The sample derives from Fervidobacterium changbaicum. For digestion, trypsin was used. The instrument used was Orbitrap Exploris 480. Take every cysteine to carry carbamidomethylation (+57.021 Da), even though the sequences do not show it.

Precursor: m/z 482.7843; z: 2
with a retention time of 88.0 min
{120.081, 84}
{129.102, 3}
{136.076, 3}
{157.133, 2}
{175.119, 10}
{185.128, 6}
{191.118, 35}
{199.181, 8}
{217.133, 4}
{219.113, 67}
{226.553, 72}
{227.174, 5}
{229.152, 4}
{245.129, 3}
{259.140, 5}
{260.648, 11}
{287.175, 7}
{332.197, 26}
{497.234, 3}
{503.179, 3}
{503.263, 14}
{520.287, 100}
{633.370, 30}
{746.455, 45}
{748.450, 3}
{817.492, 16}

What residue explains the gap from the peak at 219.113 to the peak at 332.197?
Spacing 113.084 -> leucine or isoleucine (L/I), residue mass 113.084.

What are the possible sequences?
FALLPFTR - 99%

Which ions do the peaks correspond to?
520.287 y4; 120.081 Imm-F; 219.113 b2; 746.455 y6; 191.118 a2; 633.370 y5; 332.197 b3; 817.492 y7; 503.263 y4-NH3; 260.648 y4^2; 175.119 y1; 199.181 int(LL-CO); 185.128 int(AL); 259.140 y2-NH3; 227.174 int(LL); 217.133 int(PF-CO); 245.129 int(PF); 157.133 int(AL-CO)

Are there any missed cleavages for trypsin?
There are none.

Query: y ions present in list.
y1, y4, y5, y6 and y7.

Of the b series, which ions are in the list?
b2 and b3.

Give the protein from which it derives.
phosphoribosylamine--glycine ligase (CBS1_07395, A0ABX5QSS5), residues 199 to 206.